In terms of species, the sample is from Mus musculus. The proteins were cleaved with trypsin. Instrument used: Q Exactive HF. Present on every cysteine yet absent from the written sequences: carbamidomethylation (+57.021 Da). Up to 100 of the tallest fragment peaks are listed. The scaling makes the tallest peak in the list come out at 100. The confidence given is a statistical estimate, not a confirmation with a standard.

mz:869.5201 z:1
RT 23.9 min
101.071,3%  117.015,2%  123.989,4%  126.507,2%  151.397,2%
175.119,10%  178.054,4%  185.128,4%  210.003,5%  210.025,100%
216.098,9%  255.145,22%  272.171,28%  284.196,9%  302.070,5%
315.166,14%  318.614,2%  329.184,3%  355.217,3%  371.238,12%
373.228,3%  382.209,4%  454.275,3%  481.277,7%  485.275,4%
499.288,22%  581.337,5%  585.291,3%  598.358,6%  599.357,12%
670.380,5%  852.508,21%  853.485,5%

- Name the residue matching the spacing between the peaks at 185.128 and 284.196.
  It works out to 99.068, which fits valine (V) (residue mass 99.068).

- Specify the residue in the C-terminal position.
  Arginine (R)

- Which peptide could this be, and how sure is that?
  LAVSQVPR
Reliability: very strong, 98%
Other candidates: none

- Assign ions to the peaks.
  {"Q immonium": 101.071, "y1": 175.119, "b2": 185.128, "y2": 272.171, "b3": 284.196, "internal VSQ": 315.166, "y3": 371.238, "b5-H2O": 481.277, "b5": 499.288, "b6": 598.358}

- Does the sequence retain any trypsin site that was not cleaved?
  There are none.

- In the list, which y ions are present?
  y1, y2 and y3.